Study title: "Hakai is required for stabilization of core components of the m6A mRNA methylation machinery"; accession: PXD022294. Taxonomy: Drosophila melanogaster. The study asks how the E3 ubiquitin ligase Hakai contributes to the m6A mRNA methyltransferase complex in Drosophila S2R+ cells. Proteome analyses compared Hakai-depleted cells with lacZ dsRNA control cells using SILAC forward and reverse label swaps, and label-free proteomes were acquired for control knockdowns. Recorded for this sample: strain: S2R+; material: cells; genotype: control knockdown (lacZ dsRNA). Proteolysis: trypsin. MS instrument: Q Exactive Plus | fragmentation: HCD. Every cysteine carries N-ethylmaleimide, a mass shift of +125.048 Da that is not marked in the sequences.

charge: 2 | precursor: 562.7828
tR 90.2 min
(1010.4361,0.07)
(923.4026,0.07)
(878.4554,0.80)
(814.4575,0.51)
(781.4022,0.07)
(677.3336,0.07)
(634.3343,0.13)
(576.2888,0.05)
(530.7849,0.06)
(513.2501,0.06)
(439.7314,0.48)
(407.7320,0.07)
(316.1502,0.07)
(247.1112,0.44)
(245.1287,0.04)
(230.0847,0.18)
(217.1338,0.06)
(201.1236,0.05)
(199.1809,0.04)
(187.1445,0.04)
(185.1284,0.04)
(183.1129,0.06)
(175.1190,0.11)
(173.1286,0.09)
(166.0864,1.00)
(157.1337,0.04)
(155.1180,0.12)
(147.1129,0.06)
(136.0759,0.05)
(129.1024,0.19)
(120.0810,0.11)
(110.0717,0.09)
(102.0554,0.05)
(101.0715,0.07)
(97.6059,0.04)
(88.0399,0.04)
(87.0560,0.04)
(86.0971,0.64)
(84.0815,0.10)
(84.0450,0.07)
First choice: VM[Oxidation]PFAQM[Oxidation]IR 99%
Elemental formula: C49H81N13O13S2; Calculated monoisotopic mass: 1123.5518 Da; Mass error: -0.7 ppm; Matched intensity: 59%; Bonds covered: 5 of 8; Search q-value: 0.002; Precursor neutral mass: 1123.551 Da; Order not shown by the fragments: A5-I8
Marked peaks:
(1010.4361,0.07) "n/a"
(923.4026,0.07) "n/a"
(878.4554,0.80) "y7"
(814.4575,0.51) "y7-64"
(781.4022,0.07) "y6"
(677.3336,0.07) "n/a"
(634.3343,0.13) "y5"
(576.2888,0.05) "n/a"
(530.7849,0.06) "prec-64(2+)"
(513.2501,0.06) "y8(2+)"
(439.7314,0.48) "y7(2+)"
(407.7320,0.07) "y7-64(2+)"
(316.1502,0.07) "n/a"
(247.1112,0.44) "b2"
(245.1287,0.04) "PF internal"
(230.0847,0.18) "n/a"
(217.1338,0.06) "PF-28 internal"
(201.1236,0.05) "n/a"
(199.1809,0.04) "n/a"
(187.1445,0.04) "n/a"
(185.1284,0.04) "n/a"
(183.1129,0.06) "b2-64"
(175.1190,0.11) "y1"
(173.1286,0.09) "n/a"
(166.0864,1.00) "n/a"
(157.1337,0.04) "n/a"
(155.1180,0.12) "n/a"
(147.1129,0.06) "n/a"
(136.0759,0.05) "n/a"
(129.1024,0.19) "n/a"
(120.0810,0.11) "imm(F)"
(110.0717,0.09) "n/a"
(102.0554,0.05) "n/a"
(101.0715,0.07) "imm(Q)"
(97.6059,0.04) "n/a"
(88.0399,0.04) "n/a"
(87.0560,0.04) "n/a"
(86.0971,0.64) "imm(L/I)"
(84.0815,0.10) "n/a"
(84.0450,0.07) "imm(Q-17)"